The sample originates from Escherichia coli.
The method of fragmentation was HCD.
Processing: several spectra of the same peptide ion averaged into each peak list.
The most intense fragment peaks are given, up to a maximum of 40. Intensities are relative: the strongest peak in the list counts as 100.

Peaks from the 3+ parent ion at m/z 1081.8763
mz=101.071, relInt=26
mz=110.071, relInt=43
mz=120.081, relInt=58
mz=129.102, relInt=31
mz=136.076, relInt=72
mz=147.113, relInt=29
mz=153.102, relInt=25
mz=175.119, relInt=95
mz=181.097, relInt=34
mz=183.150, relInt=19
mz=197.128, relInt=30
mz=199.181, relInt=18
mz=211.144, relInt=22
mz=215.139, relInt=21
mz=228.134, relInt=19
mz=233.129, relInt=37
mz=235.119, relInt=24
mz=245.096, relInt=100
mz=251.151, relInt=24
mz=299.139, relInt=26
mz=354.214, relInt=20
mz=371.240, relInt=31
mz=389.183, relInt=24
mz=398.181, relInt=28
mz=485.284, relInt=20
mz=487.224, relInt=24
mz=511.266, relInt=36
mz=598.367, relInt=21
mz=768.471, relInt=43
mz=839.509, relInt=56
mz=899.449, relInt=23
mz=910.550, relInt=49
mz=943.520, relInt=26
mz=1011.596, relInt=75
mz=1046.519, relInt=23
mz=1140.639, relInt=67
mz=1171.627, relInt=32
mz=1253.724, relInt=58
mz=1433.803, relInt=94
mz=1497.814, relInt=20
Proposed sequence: YPHLPYQFQASEN(+0.98)GLPM(+15.99)IETAAGLLNPVR 0.98
Monoisotopic mass: 3242.6070 Da; Intensity explained: 84%; Backbone bonds with an ion: 15 of 28; From protein: Chaperone protein HscA (hscA, P0A6Z1); Position in protein: 100-128; Order not shown by the fragments: Y1-H3, P5-Q7, Q9-L15, P16-M17, G23-L24, P27-V28
Ion assignments:
ion	m/z
Q immonium	101.071
H immonium	110.071
F immonium	120.081
Y immonium	136.076
y1+	175.119
internal LP-CO	183.150
internal PV	197.128
internal LP	211.144
internal LN	228.134
a2+	233.129
internal PH	235.119
internal PM(+15.99)	245.096
internal HL	251.151
y3-NH3+	354.214
y3+	371.240
internal PYQ	389.183
b3+	398.181
y4+	485.284
internal PM(+15.99)IE	487.224
b4+	511.266
y5+	598.367
y7+	768.471
y8+	839.509
b7+	899.449
y9+	910.550
y10+	1011.596
b8+	1046.519
y11+	1140.639
y12+	1253.724
y14-CH4SO+	1433.803
y14+	1497.814